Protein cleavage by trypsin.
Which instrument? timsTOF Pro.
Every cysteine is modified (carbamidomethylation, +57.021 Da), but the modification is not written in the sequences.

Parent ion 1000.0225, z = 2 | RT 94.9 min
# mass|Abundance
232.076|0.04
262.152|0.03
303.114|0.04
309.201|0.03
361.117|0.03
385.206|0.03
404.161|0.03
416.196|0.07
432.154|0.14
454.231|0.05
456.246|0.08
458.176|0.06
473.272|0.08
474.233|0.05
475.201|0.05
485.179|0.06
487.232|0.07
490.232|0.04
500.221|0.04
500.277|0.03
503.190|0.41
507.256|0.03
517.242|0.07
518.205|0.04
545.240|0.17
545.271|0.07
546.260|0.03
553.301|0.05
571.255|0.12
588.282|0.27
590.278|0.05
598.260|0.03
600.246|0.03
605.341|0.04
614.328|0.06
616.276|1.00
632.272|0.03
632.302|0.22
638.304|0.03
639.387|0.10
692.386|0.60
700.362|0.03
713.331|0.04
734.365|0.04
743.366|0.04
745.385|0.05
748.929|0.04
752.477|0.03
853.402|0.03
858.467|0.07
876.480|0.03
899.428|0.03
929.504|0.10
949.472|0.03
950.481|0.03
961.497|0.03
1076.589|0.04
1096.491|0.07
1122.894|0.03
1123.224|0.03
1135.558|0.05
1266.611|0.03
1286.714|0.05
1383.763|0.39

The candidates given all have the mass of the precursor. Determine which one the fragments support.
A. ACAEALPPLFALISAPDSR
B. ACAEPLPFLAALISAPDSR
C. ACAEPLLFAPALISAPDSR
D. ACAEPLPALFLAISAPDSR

Final answer: A, ACAEALPPLFALISAPDSR.

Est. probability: 0.99
Ion assignments: b2 = 232.076 | y2 = 262.152 | b3 = 303.114 | int(CAE) = 361.117 | int(AEAL) = 385.206 | a4 = 404.161 | b4 = 432.154 | y9-H2O++ = 456.246 | y4 = 474.233 | a5 = 475.201 | b5-H2O = 485.179 | b5 = 503.190 | y5 = 545.271 | a6 = 588.282 | b6-H2O = 598.260 | b6 = 616.276 | y6 = 632.302 | int(PPLFAL) = 639.387 | y13++ = 692.386 | b7 = 713.331 | y7 = 745.385 | y14++ = 748.929 | y8 = 858.467 | y9 = 929.504 | y10 = 1076.589 | y12 = 1286.714 | y13 = 1383.763